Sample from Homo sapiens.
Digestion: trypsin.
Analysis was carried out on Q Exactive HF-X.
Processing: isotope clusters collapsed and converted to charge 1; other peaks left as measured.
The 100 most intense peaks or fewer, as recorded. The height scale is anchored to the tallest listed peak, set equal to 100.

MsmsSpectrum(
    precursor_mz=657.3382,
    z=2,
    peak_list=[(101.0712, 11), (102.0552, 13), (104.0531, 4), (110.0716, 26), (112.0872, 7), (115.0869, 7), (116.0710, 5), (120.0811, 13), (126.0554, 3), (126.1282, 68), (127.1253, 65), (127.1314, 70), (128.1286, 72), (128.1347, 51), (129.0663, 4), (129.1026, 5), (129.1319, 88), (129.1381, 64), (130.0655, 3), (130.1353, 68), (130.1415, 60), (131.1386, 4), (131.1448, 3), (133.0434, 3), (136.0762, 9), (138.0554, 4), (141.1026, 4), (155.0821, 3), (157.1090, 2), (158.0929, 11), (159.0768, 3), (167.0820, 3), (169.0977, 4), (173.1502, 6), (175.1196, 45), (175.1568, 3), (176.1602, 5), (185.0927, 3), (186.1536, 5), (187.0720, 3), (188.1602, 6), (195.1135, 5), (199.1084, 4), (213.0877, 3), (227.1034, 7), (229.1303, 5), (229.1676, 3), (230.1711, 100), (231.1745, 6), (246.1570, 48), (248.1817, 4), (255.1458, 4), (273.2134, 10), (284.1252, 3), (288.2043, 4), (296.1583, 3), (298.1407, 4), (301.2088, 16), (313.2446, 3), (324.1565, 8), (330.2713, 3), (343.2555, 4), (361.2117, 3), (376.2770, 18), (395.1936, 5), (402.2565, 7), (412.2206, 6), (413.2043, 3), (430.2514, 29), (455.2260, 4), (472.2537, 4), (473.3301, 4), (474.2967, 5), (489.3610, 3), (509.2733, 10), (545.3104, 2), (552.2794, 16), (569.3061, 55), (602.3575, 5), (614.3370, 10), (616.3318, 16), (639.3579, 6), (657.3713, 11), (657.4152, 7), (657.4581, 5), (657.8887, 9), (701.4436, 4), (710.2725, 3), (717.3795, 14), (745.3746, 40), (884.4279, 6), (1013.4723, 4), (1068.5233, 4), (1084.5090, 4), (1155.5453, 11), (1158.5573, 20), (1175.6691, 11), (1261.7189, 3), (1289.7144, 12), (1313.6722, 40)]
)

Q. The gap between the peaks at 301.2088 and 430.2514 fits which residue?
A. A difference of 129.0426 is observed; it matches glutamate (E), residue mass 129.0426.

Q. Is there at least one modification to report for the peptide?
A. Affirmative: a TMT 6/10/11-plex tag on the N-terminus.

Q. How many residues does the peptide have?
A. It contains 9 residues.

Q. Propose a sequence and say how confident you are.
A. [+229.1629]-AEWEPPEAR [99%]

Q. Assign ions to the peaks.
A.
  175.12 y1
  246.16 y2
  472.25 y4
  569.31 y5
  884.43 y7
  1013.47 y8
  301.21 b1
  430.25 b2
  616.33 b3
  745.37 b4
  1068.52 b7
  157.11 y1-18
  158.09 y1-17
  229.13 y2-17
  455.23 y4-17
  552.28 y5-17
  273.21 a1
  402.26 a2
  717.38 a4
  1313.67 precursor
  298.14 int. PEA
  324.16 int. EPP
  395.19 int. PPEA
  102.06 imm. E
  112.09 imm. R-17
  230.17 cleaved tag
  126.13 tag reporter
  127.13 tag reporter
  127.13 tag reporter
  128.13 tag reporter
  128.13 tag reporter
  129.13 tag reporter
  129.14 tag reporter
  130.14 tag reporter
  130.14 tag reporter
  131.14 tag reporter
  131.14 tag reporter
  231.17 cleaved tag iso1